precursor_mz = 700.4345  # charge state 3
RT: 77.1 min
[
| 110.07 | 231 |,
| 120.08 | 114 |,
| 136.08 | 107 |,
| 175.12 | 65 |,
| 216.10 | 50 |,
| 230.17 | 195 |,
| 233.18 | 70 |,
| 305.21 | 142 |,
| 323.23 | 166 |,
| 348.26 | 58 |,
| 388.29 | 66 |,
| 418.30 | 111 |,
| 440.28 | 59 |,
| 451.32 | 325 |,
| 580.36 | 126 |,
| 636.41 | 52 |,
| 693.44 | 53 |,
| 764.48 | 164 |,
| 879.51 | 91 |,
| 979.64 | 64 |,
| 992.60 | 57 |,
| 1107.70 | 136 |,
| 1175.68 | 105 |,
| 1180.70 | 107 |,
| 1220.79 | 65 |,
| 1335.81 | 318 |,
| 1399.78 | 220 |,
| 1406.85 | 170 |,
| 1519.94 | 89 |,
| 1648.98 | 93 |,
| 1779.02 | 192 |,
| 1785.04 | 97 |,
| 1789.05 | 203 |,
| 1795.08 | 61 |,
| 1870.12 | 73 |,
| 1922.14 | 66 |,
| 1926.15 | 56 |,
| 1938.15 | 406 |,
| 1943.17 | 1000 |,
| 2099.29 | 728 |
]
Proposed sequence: [+304.2071]-LK[+304.2071]EQLDALEK[+304.2071]
Chance of being right: 0.99
PTMs: a TMTpro tag on the N-terminus, a TMTpro tag on K2 and a TMTpro tag on K10
Chemical formula: C76[13C]21H166N16[15N]6O27
Calculated monoisotopic mass: 2098.2819 Da
Explained intensity: 42%
Backbone bonds with an ion: 8 of 9
Measured neutral mass: 2098.282 Da
Order taken from the database: K2-E3
Peak assignments:
[
| 110.07 | 231 | unassigned,
| 120.08 | 114 | unassigned,
| 136.08 | 107 | unassigned,
| 175.12 | 65 | unassigned,
| 216.10 | 50 | unassigned,
| 230.17 | 195 | unassigned,
| 233.18 | 70 | unassigned,
| 305.21 | 142 | tag ion,
| 323.23 | 166 | unassigned,
| 348.26 | 58 | unassigned,
| 388.29 | 66 | unassigned,
| 418.30 | 111 | b1,
| 440.28 | 59 | unassigned,
| 451.32 | 325 | y1,
| 580.36 | 126 | y2,
| 636.41 | 52 | unassigned,
| 693.44 | 53 | y3,
| 764.48 | 164 | y4,
| 879.51 | 91 | y5,
| 979.64 | 64 | b3,
| 992.60 | 57 | y6,
| 1107.70 | 136 | b4,
| 1175.68 | 105 | unassigned,
| 1180.70 | 107 | unassigned,
| 1220.79 | 65 | b5,
| 1335.81 | 318 | b6,
| 1399.78 | 220 | unassigned,
| 1406.85 | 170 | b7,
| 1519.94 | 89 | b8,
| 1648.98 | 93 | b9,
| 1779.02 | 192 | unassigned,
| 1785.04 | 97 | unassigned,
| 1789.05 | 203 | unassigned,
| 1795.08 | 61 | unassigned,
| 1870.12 | 73 | unassigned,
| 1922.14 | 66 | unassigned,
| 1926.15 | 56 | unassigned,
| 1938.15 | 406 | unassigned,
| 1943.17 | 1000 | unassigned,
| 2099.29 | 728 | precursor
]

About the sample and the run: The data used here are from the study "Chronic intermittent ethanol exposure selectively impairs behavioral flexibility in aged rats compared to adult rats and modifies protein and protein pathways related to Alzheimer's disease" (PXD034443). The sample was sourced from Rattus norvegicus. Experimental condition: material: hippocampus; time: young adult (8 weeks old at start); tmt mix: ethanol gavage and water gavage rats; fraction: 8. Protease used: trypsin. Data were collected on Q Exactive HF.